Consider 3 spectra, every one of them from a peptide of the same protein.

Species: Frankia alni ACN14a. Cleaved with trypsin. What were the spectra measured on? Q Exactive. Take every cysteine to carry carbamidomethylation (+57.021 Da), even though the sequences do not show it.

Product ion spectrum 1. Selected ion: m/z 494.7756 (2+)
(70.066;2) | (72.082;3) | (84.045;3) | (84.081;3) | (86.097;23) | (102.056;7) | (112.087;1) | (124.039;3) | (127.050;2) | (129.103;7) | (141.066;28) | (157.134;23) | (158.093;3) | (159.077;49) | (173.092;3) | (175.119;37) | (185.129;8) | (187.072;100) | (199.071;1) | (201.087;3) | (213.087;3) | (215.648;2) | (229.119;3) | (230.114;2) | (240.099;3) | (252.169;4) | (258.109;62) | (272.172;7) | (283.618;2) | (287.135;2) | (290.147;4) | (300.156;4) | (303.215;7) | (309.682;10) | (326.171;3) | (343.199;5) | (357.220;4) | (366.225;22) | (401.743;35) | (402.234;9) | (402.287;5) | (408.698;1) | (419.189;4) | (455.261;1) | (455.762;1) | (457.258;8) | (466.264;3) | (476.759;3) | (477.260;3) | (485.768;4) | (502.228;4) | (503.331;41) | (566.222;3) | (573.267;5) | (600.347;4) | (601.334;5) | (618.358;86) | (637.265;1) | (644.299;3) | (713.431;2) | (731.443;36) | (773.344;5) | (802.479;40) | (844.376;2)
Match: GEALDTVKR, 0.99
Labelled peaks:
- y1, 175.119
- y2, 303.215
- y3, 402.287
- y4, 503.331
- y4++, 252.169
- y5, 618.358
- y5++, 309.682
- y6, 731.443
- y6++, 366.225
- y7, 802.479
- y7++, 401.743
- y8++, 466.264
- b2, 187.072
- b3, 258.109
- y1-NH3, 158.093
- y5-H2O, 600.347
- y5-NH3, 601.334
- y6-H2O, 713.431
- y6-H2O++, 357.220
- y8-H2O++, 457.258
- b3-H2O, 240.099
- a2, 159.077
- a3, 230.114
- precursor-H2O++, 485.768
- AL-CO internal, 157.134
- EA-CO internal, 173.092
- AL internal, 185.129
- EA internal, 201.087
- LD internal, 229.119
- ALD internal, 300.156
- immonium V, 72.082
- immonium E-H2O, 84.045
- immonium K-NH3, 84.081
- immonium L/I, 86.097
- immonium E, 102.056
- immonium R-NH3, 112.087

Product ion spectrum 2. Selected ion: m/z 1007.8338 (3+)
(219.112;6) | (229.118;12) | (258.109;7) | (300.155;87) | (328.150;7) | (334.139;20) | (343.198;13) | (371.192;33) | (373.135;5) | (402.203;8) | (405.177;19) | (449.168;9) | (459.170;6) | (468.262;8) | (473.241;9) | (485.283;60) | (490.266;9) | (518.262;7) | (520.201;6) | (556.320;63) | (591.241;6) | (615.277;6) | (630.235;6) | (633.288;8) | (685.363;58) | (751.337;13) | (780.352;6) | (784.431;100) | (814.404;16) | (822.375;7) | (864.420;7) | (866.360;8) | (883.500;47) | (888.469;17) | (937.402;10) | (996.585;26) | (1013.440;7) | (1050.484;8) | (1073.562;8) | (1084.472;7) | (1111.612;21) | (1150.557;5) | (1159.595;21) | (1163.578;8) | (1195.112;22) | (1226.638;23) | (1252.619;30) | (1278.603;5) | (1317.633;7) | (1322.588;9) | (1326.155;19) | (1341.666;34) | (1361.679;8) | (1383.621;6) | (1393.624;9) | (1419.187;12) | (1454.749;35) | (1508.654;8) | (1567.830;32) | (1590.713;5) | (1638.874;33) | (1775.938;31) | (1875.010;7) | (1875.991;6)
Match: ALDAFDAGDEAAVHALLDDDLVVEAPGGVR, 0.99
Labelled peaks:
- y5, 485.283
- y6, 556.320
- y7, 685.363
- y8, 784.431
- y9, 883.500
- y10, 996.585
- y11, 1111.612
- y12, 1226.638
- y13, 1341.666
- y14, 1454.749
- y15, 1567.830
- y16, 1638.874
- y17, 1775.938
- y17++, 888.469
- y18, 1875.010
- y21++, 1073.562
- y23++, 1159.595
- y24++, 1195.112
- y25++, 1252.619
- y26++, 1326.155
- y27++, 1361.679
- y28++, 1419.187
- b3, 300.155
- b4, 371.192
- b5, 518.262
- b6, 633.288
- b14, 1383.621
- b26++, 1317.633
- b6-H2O, 615.277
- a4, 343.198
- a5, 490.266
- AF internal, 219.112
- LD internal, 229.118
- DAF internal, 334.139
- AGDE internal, 373.135
- AFDA internal, 405.177
- DAFD internal, 449.168
- LDDD internal, 459.170

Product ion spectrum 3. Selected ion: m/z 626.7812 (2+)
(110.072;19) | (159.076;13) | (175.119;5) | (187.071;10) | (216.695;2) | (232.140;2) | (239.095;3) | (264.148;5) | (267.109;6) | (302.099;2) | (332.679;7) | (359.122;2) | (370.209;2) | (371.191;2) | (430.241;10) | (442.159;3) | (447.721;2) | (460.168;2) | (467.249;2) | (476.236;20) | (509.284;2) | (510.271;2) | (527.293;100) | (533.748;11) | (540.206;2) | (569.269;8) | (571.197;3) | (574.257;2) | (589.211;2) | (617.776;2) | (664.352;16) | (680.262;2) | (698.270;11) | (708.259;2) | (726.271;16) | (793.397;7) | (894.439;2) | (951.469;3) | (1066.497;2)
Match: DADGTEHPPTGR, 0.99
Labelled peaks:
- y1, 175.119
- y2, 232.140
- y4, 430.241
- y5, 527.293
- y6, 664.352
- y6++, 332.679
- y7, 793.397
- y8, 894.439
- y8++, 447.721
- y9, 951.469
- y9++, 476.236
- y10, 1066.497
- y10++, 533.748
- y11++, 569.269
- b2, 187.071
- b3, 302.099
- b4, 359.122
- b5, 460.168
- b6, 589.211
- b7, 726.271
- y5-H2O, 509.284
- y5-NH3, 510.271
- b5-H2O, 442.159
- b6-H2O, 571.197
- b7-H2O, 708.259
- a2, 159.076
- a7, 698.270
- precursor-H2O++, 617.776
- EH internal, 267.109
- immonium H, 110.072

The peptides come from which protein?
SnoaL-like domain-containing protein (FRAAL5602, Q0RE76).

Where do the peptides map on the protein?
GEALDTVKR (2-10), ALDAFDAGDEAAVHALLDDDLVVEAPGGVR (11-40), DADGTEHPPTGR (91-102).

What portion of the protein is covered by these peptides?
The peptides include 51 of the 143 residues of the protein (36%).